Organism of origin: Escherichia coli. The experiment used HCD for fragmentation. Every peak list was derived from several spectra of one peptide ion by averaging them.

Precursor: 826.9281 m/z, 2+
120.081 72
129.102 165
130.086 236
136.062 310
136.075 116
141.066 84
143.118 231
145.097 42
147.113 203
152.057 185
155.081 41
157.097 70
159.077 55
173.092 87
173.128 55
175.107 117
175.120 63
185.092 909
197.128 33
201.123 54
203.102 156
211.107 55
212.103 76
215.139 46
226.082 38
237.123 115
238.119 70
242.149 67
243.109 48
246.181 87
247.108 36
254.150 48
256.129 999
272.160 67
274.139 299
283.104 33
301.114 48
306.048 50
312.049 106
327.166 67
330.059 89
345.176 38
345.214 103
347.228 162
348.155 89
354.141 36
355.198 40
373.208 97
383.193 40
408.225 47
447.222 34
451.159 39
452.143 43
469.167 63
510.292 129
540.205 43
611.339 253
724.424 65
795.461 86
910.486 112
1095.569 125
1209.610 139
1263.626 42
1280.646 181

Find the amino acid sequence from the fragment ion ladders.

Precursor neutral mass is 1651.842 Da (m/z 826.9281, charge state 2+).

Start at 19.018 (water plus a proton) and follow the y series from the C-terminus:
y1 147.113: +128.095 = K
y2 246.181: +99.068 = V
y3 347.228: +101.047 = T
y4 510.292: +163.064 = Y
y5 611.339: +101.047 = T
y6 724.424: +113.085 = L/I
y7 795.461: +71.037 = A
y8 910.486: +115.025 = D
y10 1095.569: +185.083 = a gap that fits A + N, or G + Q (order open)
y11 1209.610: +114.041 = N
y12 1280.646: +71.036 = A
Delta mass, final y ion to intact peptide (MH+): 372.20 = a gap (residues unknown)

The b ions, taken from the N-terminus, build up from a proton (1.007):
b2 203.102: +202.095 = a gap that fits A + M, or C + V, or T + T (order open)
b3 274.139: +71.037 = A
b4 373.208: +99.069 = V

So far the sequence reads <gap 202.095>AVAN<gap 185.083>DALTYTVK, with masses in place of the unread parts. Mass does not tell L from I, so L stands for either.

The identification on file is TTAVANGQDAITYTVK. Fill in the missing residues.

202.095 = TT (calculated 202.095)
185.083 = GQ (calculated 185.080)
Calculated mass 1651.842 Da; observed 1651.842 Da.

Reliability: 99%
Identified fragments: y1-H2O = 129.102, y1-NH3 = 130.086, imm. Y = 136.075, int. TA-CO = 145.097, y1 = 147.113, int. TA-H2O = 155.081, int. TA = 173.092, int. TV-CO = 173.128, a2 = 175.107, b2-H2O = 185.092, int. IT-H2O = 197.128, int. TV = 201.123, b2 = 203.102, int. IT = 215.139, int. AVA = 242.149, int. ANG = 243.109, y2 = 246.181, int. TAV-H2O = 254.150, b3-H2O = 256.129, int. TAV = 272.160, b3 = 274.139, int. GQD = 301.114, a4 = 345.214, y3 = 347.228, b4-H2O = 355.198, b4 = 373.208, y4 = 510.292, y5 = 611.339, y6 = 724.424, y7 = 795.461, y8 = 910.486, y10 = 1095.569, y11 = 1209.610, y12-NH3 = 1263.626, y12 = 1280.646